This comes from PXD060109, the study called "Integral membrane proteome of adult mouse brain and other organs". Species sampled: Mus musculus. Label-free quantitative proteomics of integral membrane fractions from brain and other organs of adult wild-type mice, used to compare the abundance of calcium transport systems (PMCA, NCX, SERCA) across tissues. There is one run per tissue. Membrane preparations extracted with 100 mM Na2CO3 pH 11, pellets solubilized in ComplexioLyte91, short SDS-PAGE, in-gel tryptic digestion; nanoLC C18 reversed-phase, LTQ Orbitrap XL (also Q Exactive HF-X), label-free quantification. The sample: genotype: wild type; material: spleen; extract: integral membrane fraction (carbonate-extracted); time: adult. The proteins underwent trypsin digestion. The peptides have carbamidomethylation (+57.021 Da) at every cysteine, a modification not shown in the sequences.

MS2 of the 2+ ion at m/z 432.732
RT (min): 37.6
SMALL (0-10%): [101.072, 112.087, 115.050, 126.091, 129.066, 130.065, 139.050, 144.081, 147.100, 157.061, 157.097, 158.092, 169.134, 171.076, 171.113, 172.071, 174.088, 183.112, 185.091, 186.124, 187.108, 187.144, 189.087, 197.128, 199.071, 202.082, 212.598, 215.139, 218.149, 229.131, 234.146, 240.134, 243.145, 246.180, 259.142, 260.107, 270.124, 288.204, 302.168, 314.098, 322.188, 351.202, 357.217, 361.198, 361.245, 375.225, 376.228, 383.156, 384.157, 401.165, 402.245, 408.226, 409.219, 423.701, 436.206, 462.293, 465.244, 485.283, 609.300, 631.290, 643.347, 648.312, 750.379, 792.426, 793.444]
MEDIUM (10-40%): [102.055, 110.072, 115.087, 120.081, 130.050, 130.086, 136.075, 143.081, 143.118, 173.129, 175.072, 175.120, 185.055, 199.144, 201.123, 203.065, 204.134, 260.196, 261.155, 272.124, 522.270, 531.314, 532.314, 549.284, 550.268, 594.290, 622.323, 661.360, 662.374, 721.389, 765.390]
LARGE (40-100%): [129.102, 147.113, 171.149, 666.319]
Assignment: VVGSGGFGGK (prob. 0.99)
Mods: none | Molecular formula: C38H61N11O12 | Cleavages seen: 9 of 9 | Specificity: one end was not made by the enzyme
Interpreted peaks: {"120.08": "F immonium", "129.10": "y1-H2O", "130.09": "y1-NH3", "147.11": "y1", "171.15": "a2", "186.12": "y2-H2O", "187.11": "y2-NH3", "199.14": "b2", "202.08": "int. GSG", "204.13": "y2", "243.15": "y3-H2O", "261.16": "y3", "408.23": "y4", "465.24": "y5", "522.27": "y6", "609.30": "y7", "648.31": "y8-H2O", "666.32": "y8", "765.39": "y9"}